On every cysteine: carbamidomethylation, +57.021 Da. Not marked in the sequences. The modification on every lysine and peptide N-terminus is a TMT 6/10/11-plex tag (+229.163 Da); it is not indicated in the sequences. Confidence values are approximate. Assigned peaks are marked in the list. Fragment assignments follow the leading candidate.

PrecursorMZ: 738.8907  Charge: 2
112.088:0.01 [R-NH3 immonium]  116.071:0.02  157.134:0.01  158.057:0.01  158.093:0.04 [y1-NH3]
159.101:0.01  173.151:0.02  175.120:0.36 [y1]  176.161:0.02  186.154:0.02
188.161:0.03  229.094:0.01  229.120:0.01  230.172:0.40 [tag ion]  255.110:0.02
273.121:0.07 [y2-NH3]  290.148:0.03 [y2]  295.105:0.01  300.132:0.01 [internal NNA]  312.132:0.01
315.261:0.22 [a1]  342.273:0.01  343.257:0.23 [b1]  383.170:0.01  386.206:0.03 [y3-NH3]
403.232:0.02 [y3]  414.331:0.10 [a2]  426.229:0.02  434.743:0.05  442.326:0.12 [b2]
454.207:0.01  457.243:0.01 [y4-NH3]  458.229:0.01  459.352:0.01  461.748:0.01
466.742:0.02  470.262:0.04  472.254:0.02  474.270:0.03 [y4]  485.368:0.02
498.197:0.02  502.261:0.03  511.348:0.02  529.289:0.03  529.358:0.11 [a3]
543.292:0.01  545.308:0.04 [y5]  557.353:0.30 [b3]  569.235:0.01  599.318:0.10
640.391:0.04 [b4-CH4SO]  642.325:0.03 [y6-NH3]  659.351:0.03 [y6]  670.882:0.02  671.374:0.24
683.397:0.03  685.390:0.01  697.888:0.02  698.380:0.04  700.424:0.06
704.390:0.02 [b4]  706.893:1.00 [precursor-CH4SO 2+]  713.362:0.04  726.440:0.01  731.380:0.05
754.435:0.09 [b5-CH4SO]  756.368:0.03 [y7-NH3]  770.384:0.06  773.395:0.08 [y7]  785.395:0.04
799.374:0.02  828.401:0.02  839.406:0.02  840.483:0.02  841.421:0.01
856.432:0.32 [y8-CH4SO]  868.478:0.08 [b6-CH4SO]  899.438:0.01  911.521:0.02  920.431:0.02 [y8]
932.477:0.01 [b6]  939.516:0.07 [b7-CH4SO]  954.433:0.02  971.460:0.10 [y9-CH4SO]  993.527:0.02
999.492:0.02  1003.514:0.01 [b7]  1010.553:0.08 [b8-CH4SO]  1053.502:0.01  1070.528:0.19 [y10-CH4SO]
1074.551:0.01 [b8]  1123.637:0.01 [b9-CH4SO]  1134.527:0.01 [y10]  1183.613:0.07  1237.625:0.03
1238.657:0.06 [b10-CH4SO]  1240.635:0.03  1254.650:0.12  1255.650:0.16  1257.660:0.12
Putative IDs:
#1 IVDM(ox)NNAAIDR, 99%
Theoretical neutral mass: 1475.7605 Da; Error: +4.3 ppm; Share of listed intensity explained: 69%; Specificity: one end was not made by the enzyme; Order not shown by the fragments: none

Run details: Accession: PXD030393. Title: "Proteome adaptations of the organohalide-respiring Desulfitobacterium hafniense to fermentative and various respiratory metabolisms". Sample from Desulfitobacterium hafniense DCB-2. Sample conditions: strain: DCB-2; material: cells; extract: OFF-Gel peptide fraction; fraction: 01. The proteins had been digested by trypsin. Mass spectrometer Orbitrap Fusion Lumos, fragmentation HCD.